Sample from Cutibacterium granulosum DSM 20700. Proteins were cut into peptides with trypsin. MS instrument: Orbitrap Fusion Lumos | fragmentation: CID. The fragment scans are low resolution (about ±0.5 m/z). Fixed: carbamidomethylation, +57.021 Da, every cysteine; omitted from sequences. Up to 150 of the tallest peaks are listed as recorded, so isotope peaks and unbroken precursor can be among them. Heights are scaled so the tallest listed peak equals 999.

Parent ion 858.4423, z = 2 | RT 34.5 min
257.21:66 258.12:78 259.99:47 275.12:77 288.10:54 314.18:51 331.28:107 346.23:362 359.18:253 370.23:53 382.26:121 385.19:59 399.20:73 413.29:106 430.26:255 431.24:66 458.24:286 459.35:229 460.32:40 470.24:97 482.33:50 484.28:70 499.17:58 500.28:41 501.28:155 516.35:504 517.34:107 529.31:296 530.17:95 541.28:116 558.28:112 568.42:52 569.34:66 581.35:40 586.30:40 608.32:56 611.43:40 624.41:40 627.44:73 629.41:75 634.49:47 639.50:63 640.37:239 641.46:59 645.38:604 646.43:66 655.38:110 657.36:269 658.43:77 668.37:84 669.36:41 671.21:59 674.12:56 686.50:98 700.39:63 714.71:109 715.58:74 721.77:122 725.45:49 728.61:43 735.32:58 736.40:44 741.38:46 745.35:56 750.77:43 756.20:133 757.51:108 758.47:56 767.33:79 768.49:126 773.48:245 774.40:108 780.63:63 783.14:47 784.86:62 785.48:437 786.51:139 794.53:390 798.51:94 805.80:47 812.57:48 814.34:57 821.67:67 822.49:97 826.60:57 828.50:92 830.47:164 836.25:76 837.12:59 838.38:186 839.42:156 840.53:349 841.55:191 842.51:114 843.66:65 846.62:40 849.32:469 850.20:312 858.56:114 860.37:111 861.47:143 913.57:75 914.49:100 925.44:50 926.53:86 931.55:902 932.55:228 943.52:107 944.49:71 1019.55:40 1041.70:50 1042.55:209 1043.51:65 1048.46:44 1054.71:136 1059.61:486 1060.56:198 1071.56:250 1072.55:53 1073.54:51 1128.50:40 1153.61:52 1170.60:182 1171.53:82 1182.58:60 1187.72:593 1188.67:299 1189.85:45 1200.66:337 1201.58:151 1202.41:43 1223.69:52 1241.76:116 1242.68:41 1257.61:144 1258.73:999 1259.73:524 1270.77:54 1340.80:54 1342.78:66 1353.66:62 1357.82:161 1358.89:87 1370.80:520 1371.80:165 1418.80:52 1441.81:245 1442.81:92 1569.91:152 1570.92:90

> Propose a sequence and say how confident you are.
VGMAVAQQASQEGLAQK
Confidence in the match: 0.99
Also possible: nothing close

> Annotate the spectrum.
257.21 -> y2-H2O, 288.10 -> b3, 331.28 -> a4, 346.23 -> y3, 359.18 -> b4, 430.26 -> a5, 458.24 -> b5, 459.35 -> y4, 460.32 -> y4 13C, 501.28 -> a6, 516.35 -> y5, 517.34 -> y5 13C, 529.31 -> b6, 530.17 -> b6 13C, 627.44 -> y6-H2O, 629.41 -> a7, 640.37 -> b7-NH3, 641.46 -> b7-NH3 13C, 645.38 -> y6, 646.43 -> y6 13C, 657.36 -> b7, 658.43 -> b7 13C, 768.49 -> b8-NH3, 773.48 -> y7, 774.40 -> y7 13C, 785.48 -> b8, 786.51 -> b8 13C, 828.50 -> a9, 838.38 -> b9-H2O, 849.32 -> p-H2O^2, 913.57 -> y9-H2O, 914.49 -> y9-NH3, 925.44 -> b10-H2O, 926.53 -> b10-NH3, 931.55 -> y9, 932.55 -> y9 13C, 943.52 -> b10, 944.49 -> b10 13C, 1042.55 -> y10-NH3, 1043.51 -> y10-NH3 13C, 1059.61 -> y10, 1060.56 -> y10 13C, 1071.56 -> b11, 1072.55 -> b11 13C, 1170.60 -> y11-NH3, 1171.53 -> y11-NH3 13C, 1182.58 -> b12-H2O, 1187.72 -> y11, 1188.67 -> y11 13C, 1200.66 -> b12, 1201.58 -> b12 13C, 1257.61 -> b13, 1258.73 -> y12, 1259.73 -> y12 13C, 1340.80 -> y13-NH3, 1342.78 -> a14, 1353.66 -> b14-NH3, 1357.82 -> y13, 1358.89 -> y13 13C, 1370.80 -> b14, 1371.80 -> b14 13C, 1441.81 -> b15, 1442.81 -> b15 13C, 1569.91 -> b16, 1570.92 -> b16 13C

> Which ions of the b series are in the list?
b3, b4, b5, b6, b7, b8, b10, b11, b12, b13, b14, b15 and b16.

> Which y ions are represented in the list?
y3, y4, y5, y6, y7, y9, y10, y11, y12 and y13.

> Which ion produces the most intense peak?
Assignment for m/z 1258.73: y12, i.e. the last 12 residues (AQQASQEGLAQK), charge 1+.